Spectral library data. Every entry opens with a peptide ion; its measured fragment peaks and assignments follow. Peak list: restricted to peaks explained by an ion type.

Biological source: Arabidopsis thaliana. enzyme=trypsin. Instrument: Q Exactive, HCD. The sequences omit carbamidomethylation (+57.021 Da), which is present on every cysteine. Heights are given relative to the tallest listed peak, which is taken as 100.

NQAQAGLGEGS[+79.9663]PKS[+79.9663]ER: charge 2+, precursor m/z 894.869
m/z 175.119 I 7.17 = y1
m/z 200.103 I 3.59 = internal QA
m/z 226.082 I 5.48 = b2-NH3
m/z 243.109 I 17.63 = b2
m/z 297.118 I 2.94 = b3-NH3
m/z 304.161 I 7.50 = y2
m/z 314.146 I 9.08 = b3
m/z 373.182 I 7.20 = y3-H3PO4
m/z 442.203 I 5.43 = b4
m/z 471.159 I 4.69 = y3
m/z 496.214 I 2.98 = b5-NH3
m/z 513.241 I 7.14 = b5
m/z 553.237 I 3.52 = b6-NH3
m/z 570.261 I 3.03 = b6
m/z 598.334 I 9.53 = y5-H3PO4
m/z 683.349 I 4.86 = b7
m/z 696.305 I 11.30 = y5
m/z 724.833 I 4.41 = y14-H3PO4 2+
m/z 773.820 I 3.86 = y14 2+
m/z 845.881 I 100.00 = p-H3PO4 2+
m/z 885.864 I 4.87 = p-H2O 2+
m/z 886.360 I 11.48 = p-NH3 2+
m/z 995.452 I 5.48 = b11-H3PO4
m/z 1008.414 I 7.45 = y9-H3PO4
m/z 1106.391 I 6.68 = y9
m/z 1178.515 I 7.70 = y11-H3PO4
m/z 1249.561 I 5.73 = y12-H3PO4
m/z 1276.504 I 5.90 = y11
m/z 1347.532 I 5.87 = y12
Probability correct: 0.99